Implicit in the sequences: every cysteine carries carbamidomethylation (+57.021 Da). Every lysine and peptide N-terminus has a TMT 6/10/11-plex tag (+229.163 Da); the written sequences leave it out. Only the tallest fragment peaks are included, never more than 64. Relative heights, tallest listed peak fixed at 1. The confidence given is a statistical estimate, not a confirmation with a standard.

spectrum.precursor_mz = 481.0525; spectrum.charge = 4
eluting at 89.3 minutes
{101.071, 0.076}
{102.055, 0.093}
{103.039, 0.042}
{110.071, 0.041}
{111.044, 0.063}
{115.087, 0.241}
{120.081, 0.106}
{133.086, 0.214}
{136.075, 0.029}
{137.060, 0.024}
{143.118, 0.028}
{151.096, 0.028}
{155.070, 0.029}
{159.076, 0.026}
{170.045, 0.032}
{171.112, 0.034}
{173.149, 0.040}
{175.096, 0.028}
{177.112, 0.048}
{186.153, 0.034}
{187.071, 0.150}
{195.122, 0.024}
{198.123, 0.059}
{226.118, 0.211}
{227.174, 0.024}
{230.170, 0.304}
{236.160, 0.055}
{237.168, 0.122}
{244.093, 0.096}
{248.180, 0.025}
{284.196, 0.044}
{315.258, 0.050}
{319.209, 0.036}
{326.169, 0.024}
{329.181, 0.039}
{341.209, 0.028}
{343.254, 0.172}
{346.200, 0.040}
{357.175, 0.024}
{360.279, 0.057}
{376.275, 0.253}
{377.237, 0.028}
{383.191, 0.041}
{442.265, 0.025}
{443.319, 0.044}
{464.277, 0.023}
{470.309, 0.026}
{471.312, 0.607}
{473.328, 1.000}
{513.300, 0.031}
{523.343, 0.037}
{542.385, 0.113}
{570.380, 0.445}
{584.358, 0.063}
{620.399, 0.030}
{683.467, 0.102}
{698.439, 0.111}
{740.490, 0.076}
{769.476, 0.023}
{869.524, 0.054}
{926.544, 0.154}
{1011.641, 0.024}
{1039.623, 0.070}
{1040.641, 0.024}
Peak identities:
y1 +K	376.275
y2 +P	473.328
y2++	237.168
y4 +PQ	698.439
y5 +A	769.476
b1 +L	343.254
b2 +Q	471.312
b3 +V	570.380
b4 +L	683.467
b5 +G	740.490
b6 +E	869.524
b7 +G	926.544
y3-NH3	584.358
y4-NH3++	341.209
a1	315.258
a2	443.319
a3	542.385
int LG-CO	143.118
int GE-CO	159.076
int LG	171.112
int GE	187.071
int PQ-CO	198.123
int PQ	226.118
int LL	227.174
int GEG	244.093
int GLL	284.196
int LGEG	357.175
imm Q	101.071
imm E	102.055
cleaved tag	230.170
Best candidate: LQVLGEGLLAPQPK (confidence 99%)
PTMs: only the fixed ones | Molecular formula: C83[13C]8H155N19[15N]2O23 | Precursor error: -0.3 ppm | Share of listed intensity explained: 73% | Backbone bonds with an ion: 11 of 13 | Neutral mass: 1920.181 Da | Residues the ladder does not order: P11-Q12

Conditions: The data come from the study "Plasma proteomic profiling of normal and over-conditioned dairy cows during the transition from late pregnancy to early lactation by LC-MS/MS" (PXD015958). Sample species: Bos taurus. The study asks how the plasma proteome of dairy cows changes during the transition from late pregnancy to early lactation, and whether it differs between over-conditioned (high body condition score) and normal cows. Plasma from 5 cows per group at days -49, +7 and +21 relative to calving was measured by TMT 10plex quantitative proteomics, with a pooled internal standard in each plex. Conditions of this sample: strain: Holstein; material: blood plasma. The proteins underwent trypsin digestion. The instrument in this experiment was Q Exactive Plus.